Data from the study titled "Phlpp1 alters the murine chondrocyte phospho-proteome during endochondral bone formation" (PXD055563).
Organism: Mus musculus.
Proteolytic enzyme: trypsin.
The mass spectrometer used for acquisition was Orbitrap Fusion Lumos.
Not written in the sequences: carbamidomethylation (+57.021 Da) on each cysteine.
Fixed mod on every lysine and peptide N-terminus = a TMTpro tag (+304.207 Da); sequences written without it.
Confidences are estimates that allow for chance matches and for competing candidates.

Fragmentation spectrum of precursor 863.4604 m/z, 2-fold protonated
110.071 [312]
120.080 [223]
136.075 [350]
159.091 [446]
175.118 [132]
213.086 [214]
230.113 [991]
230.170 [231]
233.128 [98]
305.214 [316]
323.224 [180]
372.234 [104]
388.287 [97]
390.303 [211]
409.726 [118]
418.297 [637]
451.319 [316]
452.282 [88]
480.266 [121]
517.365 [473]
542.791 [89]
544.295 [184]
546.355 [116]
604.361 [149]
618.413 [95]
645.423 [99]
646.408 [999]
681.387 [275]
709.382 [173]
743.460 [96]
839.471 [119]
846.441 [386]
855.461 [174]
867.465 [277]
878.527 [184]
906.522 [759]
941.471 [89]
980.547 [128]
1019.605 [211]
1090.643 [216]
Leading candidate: IVEPYIAWGYPN (near certain, 99%)
Elemental formula: C78[13C]7H121N15[15N]2O21; Precursor error: -2.1 ppm; Share of listed intensity explained: 59%; Cleavages seen: 8 of 11; Source protein: Large ribosomal subunit protein uL30 (Rpl7, P14148); Organism: Mus musculus; Measured neutral mass: 1724.906 Da; Peptide ends: one end was not made by the enzyme; Residues the ladder does not order: W8-Y10, P11-N12
Ions assigned: 136.075 = Y immonium, 159.091 = W immonium, 213.086 = y2-NH3, 230.113 = y2, 305.214 = cleaved tag, 390.303 = a1, 418.297 = b1, 517.365 = b2, 618.413 = a3, 646.408 = b3, 743.460 = b4, 878.527 = a5, 906.522 = b5, 1019.605 = b6, 1090.643 = b7